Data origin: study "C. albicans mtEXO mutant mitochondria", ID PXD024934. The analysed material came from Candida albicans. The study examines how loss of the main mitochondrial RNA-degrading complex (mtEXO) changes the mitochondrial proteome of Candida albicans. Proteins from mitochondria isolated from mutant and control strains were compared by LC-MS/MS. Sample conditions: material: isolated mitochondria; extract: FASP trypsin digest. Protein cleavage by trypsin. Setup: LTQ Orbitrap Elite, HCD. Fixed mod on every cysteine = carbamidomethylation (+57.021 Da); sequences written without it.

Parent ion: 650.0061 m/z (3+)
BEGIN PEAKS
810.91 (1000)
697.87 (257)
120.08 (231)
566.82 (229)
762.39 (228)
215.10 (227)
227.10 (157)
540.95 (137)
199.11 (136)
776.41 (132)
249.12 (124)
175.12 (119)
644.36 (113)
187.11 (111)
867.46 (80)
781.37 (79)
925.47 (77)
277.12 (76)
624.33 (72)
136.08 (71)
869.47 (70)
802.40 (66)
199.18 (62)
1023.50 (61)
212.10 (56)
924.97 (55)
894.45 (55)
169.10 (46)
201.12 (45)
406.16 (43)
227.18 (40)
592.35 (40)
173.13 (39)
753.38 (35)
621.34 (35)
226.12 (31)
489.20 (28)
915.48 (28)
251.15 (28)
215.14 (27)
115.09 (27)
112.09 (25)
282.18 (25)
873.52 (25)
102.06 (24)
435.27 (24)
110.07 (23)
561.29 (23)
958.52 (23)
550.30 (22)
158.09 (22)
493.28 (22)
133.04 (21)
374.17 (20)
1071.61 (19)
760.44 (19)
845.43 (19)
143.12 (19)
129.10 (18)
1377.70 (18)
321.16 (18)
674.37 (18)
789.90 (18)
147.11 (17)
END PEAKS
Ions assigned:
175.12: y1 +R
776.41: y6
566.82: y9++ +SLR
624.33: y10++ +D
697.87: y11++ +F
762.39: y12++ +E
810.91: y13++ +P
540.95: y13+++
867.46: y14++ +I
924.97: y15++ +D
215.10: b2 +VD
158.09: y1-NH3
321.16: y2-NH3
915.48: y7-NH3
1377.70: y11-NH3
753.38: y12-H2O++
802.40: y13-NH3++
187.11: a2
173.13: int(SL-CO)
199.11: int(PE-CO)
201.12: int(SL)
212.10: int(PN)
227.10: int(PE)
249.12: int(EF-CO)
277.12: int(EF)
374.17: int(PEF)
489.20: int(PEFD)
102.06: E immonium
112.09: R-NH3 immonium
120.08: F immonium
136.08: Y immonium
925.47: y15++ isotope
Best hit: VDIPEFDSLRPNINYR
Conf.: 0.99
Modifications: none | Chemical formula: C87H134N24O27 | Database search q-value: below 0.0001 | Source protein: RNA-binding protein RMD9, mitochondrial (RMD9, Q5A2V2) | Precursor neutral mass: 1946.996 Da | Stretches of unproven order: S8-R10, P11-Y15